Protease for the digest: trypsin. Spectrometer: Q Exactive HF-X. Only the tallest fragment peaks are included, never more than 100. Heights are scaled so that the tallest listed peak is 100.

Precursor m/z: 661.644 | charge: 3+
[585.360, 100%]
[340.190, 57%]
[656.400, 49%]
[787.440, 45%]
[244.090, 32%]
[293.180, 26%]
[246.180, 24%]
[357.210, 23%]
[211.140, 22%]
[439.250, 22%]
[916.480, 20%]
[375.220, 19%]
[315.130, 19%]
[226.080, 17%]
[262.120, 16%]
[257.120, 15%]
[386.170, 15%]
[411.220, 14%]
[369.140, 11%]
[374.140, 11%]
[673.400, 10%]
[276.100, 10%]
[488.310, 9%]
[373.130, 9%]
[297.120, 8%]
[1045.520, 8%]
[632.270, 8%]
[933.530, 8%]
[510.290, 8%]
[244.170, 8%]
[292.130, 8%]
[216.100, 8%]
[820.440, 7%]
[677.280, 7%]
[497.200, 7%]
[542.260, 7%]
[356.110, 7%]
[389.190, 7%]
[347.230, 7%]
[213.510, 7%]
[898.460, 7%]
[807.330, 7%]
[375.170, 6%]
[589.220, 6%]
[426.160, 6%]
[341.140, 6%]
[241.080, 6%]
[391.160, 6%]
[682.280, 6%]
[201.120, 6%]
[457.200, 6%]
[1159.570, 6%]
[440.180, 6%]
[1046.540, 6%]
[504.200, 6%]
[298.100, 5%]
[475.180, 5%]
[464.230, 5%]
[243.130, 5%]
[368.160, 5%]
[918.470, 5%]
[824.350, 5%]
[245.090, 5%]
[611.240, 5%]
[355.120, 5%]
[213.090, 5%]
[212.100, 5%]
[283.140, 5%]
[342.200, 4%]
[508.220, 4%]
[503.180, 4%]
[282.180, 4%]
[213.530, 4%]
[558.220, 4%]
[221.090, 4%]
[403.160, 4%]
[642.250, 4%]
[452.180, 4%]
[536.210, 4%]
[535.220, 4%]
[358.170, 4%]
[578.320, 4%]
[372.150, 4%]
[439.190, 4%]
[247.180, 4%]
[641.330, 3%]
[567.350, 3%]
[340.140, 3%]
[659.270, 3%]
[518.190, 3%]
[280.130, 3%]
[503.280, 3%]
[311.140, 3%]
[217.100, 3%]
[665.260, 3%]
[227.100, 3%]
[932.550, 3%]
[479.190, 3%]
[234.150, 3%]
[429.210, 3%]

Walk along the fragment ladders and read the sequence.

With m/z 661.644 and charge 3+, the precursor has a neutral mass of 1981.910 Da.

We read the y series from the C-terminus, starting from water plus a proton (19.018):
y2 246.180: +227.162 = a gap that could be K + V
y3 375.220: +129.040 = E
y4 488.310: +113.090 = L/I
y5 585.360: +97.050 = P
y6 656.400: +71.040 = A
y7 787.440: +131.040 = M
y8 916.480: +129.040 = E
y9 1045.520: +129.040 = E
y10 1159.570: +114.050 = N
Last y ion to whole peptide (MH+): 823.35 = a stretch that the mass alone does not identify

With a proton (1.007) as the starting point, the b ladder from the N-terminus reads:
b 257.120: +256.113 = a gap consistent with Q + Q
b 386.170: +129.050 = E
b 457.200: +71.030 = A
b 677.280: +220.080 = a gap that could be G + Y
b 824.350: +147.070 = F

Together the steps give [256.113]EA[220.080]FNEEMAPLE[227.162], with each open stretch written as its mass. L is written for L/I.

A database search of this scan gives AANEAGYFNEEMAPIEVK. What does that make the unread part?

- AAN: calculated 256.117, observed 256.113
- GY: calculated 220.085, observed 220.080
- VK: calculated 227.163, observed 227.162
The peptide's calculated mass is 1981.909 Da.

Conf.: 99%
Fragment matches: 246.180 [y2], 375.220 [y3], 488.310 [y4], 585.360 [y5], 293.180 [y5^2], 656.400 [y6], 787.440 [y7], 916.480 [y8], 1045.520 [y9], 1159.570 [y10], 257.120 [b3], 386.170 [b4], 457.200 [b5], 677.280 [b7], 824.350 [b8], 357.210 [y3-H2O], 567.350 [y5-H2O], 898.460 [y8-H2O], 368.160 [b4-H2O], 369.140 [b4-NH3], 439.190 [b5-H2O], 440.180 [b5-NH3], 497.200 [b6-NH3], 659.270 [b7-H2O], 807.330 [b8-NH3], 358.170 [a4], 429.210 [a5], 221.090 [int GY], 226.080 [int NE-H2O], 244.090 [int NE], 262.120 [int FN], 282.180 [int API], 292.130 [int AGY], 297.120 [int ANE-H2O], 311.140 [int YF], 315.130 [int ANE], 342.200 [int IEV], 372.150 [int NEAG], 391.160 [int FNE], 411.220 [int APIE]